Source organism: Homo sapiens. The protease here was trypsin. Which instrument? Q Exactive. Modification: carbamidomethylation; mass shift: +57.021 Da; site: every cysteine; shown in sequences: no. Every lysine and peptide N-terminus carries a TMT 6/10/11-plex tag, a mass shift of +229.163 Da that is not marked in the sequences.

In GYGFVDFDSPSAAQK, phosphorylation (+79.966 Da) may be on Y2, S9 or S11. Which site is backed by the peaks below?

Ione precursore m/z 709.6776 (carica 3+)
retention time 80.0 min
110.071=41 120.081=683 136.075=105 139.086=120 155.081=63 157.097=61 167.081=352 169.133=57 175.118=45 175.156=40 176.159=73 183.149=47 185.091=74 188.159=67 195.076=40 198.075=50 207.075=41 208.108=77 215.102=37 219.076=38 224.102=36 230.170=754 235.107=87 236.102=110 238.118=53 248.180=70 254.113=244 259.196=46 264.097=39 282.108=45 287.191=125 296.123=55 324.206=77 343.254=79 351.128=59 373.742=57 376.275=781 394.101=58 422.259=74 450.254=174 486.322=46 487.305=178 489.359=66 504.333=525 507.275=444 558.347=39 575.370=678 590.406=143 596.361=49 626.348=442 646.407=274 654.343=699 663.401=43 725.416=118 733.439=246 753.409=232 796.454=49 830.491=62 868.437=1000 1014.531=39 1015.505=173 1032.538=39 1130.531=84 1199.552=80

The assignment to S9 agrees with y5 at 733.439 and y6 at 830.491, while the assignment to S11 does not. Supporting ion data: b3 at 507.275, b4 at 654.343 and b6 at 868.437. Fit: S9, not Y2. It sits on S9: GYGFVDFDS(+79.97)PSAAQK.

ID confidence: very strong
Marked peaks: 120.08 (imm(F)); 136.08 (imm(Y)); 157.10 (int PS-28); 167.08 (int PS-18); 185.09 (int PS); 215.10 (int VD); 230.17 (whole tag); 259.20 (a1); 287.19 (b1); 376.28 (y1); 422.26 (a2); 450.25 (b2); 486.32 (y2-18); 487.31 (y2-17); 504.33 (y2); 507.28 (b3); 558.35 (y3-17); 575.37 (y3); 626.35 (a4); 646.41 (y4); 654.34 (b4); 725.42 (a5); 733.44 (y5); 753.41 (b5); 830.49 (y6); 868.44 (b6); 1014.53 (y8-98); 1015.51 (b7); 1130.53 (b8); 1199.55 (b9-98)